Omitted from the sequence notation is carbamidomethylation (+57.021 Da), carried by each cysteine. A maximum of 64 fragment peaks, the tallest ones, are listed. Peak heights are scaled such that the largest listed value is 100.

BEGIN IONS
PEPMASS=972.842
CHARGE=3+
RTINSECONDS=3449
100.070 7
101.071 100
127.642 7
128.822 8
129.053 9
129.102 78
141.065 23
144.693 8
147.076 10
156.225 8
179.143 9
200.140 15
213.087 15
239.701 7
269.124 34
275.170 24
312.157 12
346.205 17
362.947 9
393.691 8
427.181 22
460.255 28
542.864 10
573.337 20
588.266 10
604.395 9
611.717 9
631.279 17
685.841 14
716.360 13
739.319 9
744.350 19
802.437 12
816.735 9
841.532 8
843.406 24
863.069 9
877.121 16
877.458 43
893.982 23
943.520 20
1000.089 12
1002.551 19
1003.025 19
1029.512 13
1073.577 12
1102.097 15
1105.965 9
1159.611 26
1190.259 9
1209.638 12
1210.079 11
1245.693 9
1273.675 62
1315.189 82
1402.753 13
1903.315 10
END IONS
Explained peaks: 147.076 -> y1 +Q, 275.170 -> y2 +K, 346.205 -> y3 +A, 460.255 -> y4 +N, 573.337 -> y5 +I, 1273.675 -> y11, 893.982 -> y17 2+, 943.520 -> y18 2+ +V, 1102.097 -> y21 2+ +GFL, 1159.611 -> y22 2+ +D, 1315.189 -> y25 2+ +PDV, 141.065 -> b2-H2O, 269.124 -> b3-H2O, 312.157 -> int PDV, 427.181 -> int PDVD, 588.266 -> int PEFVD, 101.071 -> imm. Q
Peptide: ASQPDVDGFLVGGASLKPEFVDIINAKQ isolated at M+1 (confidence 90%)
PTMs: none; Backbone bonds with an ion: 11 of 27; Measured neutral mass: 2915.504 Da (M+1 peak)

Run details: Sampled organism(s): Homo sapiens. Fragmented by HCD.